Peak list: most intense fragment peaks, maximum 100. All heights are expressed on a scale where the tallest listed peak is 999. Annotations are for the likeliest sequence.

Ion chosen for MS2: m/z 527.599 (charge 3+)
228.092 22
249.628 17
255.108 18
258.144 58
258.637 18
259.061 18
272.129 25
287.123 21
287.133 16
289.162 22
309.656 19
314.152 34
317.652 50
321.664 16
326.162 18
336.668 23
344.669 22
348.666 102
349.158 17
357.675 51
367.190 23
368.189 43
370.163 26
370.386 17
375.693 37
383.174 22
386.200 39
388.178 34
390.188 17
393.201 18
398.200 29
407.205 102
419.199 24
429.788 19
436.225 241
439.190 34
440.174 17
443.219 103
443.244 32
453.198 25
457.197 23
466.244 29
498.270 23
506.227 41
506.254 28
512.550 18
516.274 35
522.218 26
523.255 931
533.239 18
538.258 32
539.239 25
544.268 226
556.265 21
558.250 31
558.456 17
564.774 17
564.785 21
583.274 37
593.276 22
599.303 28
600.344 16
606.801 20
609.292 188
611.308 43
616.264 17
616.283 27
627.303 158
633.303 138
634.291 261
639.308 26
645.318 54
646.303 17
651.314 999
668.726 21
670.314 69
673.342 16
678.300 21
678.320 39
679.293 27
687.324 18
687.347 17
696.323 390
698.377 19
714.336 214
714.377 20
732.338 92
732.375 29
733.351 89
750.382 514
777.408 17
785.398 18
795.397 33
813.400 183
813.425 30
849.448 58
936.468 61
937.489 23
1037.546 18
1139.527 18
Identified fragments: y2 +NR at 289.162 | y3 +F at 436.225 | y4 +S at 523.255 | y5 +Q at 651.314 | y5++ at 326.162 | y6 +V at 750.382 | y6++ at 375.693 | y7 +V at 849.448 | y8 +S at 936.468 | y9 +T at 1037.546 | b2 +(+57.02)-VT at 258.144 | b3 +Q at 386.200 | b4 +G at 443.219 | b5 +T at 544.268 | b6 +T at 645.318 | b7 +S at 732.338 | y2-NH3 at 272.129 | y3-NH3 at 419.199 | y4-NH3 at 506.227 | y5-H2O at 633.303 | y5-NH3 at 634.291 | y5-NH3++ at 317.652 | y6-H2O at 732.375 | y6-NH3 at 733.351 | b3-H2O at 368.189 | b6-H2O at 627.303 | b7-H2O at 714.336 | b8-H2O at 813.400 | a5 at 516.274 | int. TQG at 287.133 | int. TQGT at 388.178
Best hit: (+57.02)-VTQGTTSVVQSFNR - moderate, 75% or anything else - very low, 25%

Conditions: The material is from Homo sapiens. The sample: strain: FreeStyle 293-F; material: cells; treatment: GIP (1-42); dose: 1 µM; time: 10 min. Protein digestion was performed with trypsin.